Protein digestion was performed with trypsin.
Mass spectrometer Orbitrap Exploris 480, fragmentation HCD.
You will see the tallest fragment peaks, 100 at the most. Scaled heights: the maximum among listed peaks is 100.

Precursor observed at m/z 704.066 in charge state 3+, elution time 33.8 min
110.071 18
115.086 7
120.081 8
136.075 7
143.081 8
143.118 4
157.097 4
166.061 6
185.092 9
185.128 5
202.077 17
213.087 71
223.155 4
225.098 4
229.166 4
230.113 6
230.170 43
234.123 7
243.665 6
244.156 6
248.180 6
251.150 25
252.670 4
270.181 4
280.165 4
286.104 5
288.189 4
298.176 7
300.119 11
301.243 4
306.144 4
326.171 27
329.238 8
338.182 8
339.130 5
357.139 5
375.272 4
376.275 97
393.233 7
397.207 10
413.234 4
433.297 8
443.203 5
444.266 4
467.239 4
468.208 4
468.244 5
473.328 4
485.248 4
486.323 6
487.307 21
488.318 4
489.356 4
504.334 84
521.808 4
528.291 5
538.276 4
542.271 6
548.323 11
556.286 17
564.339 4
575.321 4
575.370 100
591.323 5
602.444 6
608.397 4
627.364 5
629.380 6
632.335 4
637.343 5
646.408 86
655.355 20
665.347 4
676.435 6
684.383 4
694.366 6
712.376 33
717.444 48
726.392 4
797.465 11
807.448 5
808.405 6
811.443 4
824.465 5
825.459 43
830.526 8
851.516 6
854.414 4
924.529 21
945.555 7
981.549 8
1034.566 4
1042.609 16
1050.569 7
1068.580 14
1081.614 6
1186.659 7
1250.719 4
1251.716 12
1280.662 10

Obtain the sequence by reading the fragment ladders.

Precursor neutral mass is 2109.176 Da (m/z 704.066, charge state 3+).

y ladder, read from the C-terminal end, beginning with water plus a proton (19.018):
y1 376.275: +357.257 = K(+229.16)
y2 504.334: +128.059 = Q
y3 575.370: +71.036 = A
y4 646.408: +71.038 = A
y5 717.444: +71.036 = A
y6 830.526: +113.082 = L/I
y7 945.555: +115.029 = D
y8 1042.609: +97.054 = P
y10 1186.659: +144.050 = maybe G + S; order not shown
From the last y ion to the intact peptide (MH+): 923.52 = a stretch of undetermined residues

The b ions, taken from the N-terminus, build up from a proton (1.007):
b2 251.150: +250.143 = maybe H + L/I; order not shown
b3 338.182: +87.032 = S
b4 485.248: +147.066 = F
b5 556.286: +71.038 = A
b6 655.355: +99.069 = V
b7 712.376: +57.021 = G
b8 825.459: +113.083 = L/I
b9 924.529: +99.070 = V
b10 981.549: +57.020 = G
b11 1068.580: +87.031 = S
b13 1280.662: +212.082 = maybe D + P; order not shown

Sequence with mass gaps: (250.143 Da)SFAVGLVGSPDLAAAQK[+229.1629]. Each L may be isoleucine.

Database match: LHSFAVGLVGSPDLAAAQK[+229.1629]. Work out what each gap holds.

Gap 250.143 -> LH (250.143)
The peptide's calculated mass is 2109.179 Da.

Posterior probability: 99%
Peak annotations:
575.37 y(3)+
376.28 y(1)+
646.41 y(4)+
504.33 y(2)+
213.09 internal PD
717.44 y(5)+
825.46 b(8)+
230.17 intact tag
712.38 b(7)+
326.17 internal PDL
251.15 b(2)+
487.31 y(2)-NH3+
924.53 b(9)+
655.36 b(6)+
110.07 immonium H
556.29 b(5)+
1042.61 y(8)+
1068.58 b(11)+
300.12 internal SPD
797.47 a(8)+
397.21 internal PDLA
1280.66 b(13)+
185.09 internal SP
830.53 y(6)+
143.08 internal AA
120.08 immonium F
981.55 b(10)+
338.18 b(3)+
1186.66 y(10)+
115.09 internal AA-CO
945.56 y(7)+
1050.57 b(11)-H2O+
234.12 b(4)-H2O++
694.37 b(7)-H2O+
244.16 y(2)-NH3++
629.38 y(4)-NH3+
486.32 y(2)-H2O+
627.36 a(6)+
807.45 b(8)-H2O+
357.14 internal GSPD
528.29 a(5)+
185.13 internal LA
637.34 b(6)-H2O+
468.24 internal PDLAA
443.20 internal HSFA
467.24 b(4)-H2O+
684.38 a(7)+
252.67 y(2)++
413.23 b(8)++
521.81 y(8)++
223.16 a(2)+
306.14 internal SFA
288.19 y(3)++
270.18 internal VGL
157.10 internal VG
538.28 b(5)-H2O+
225.10 internal HS
485.25 b(4)+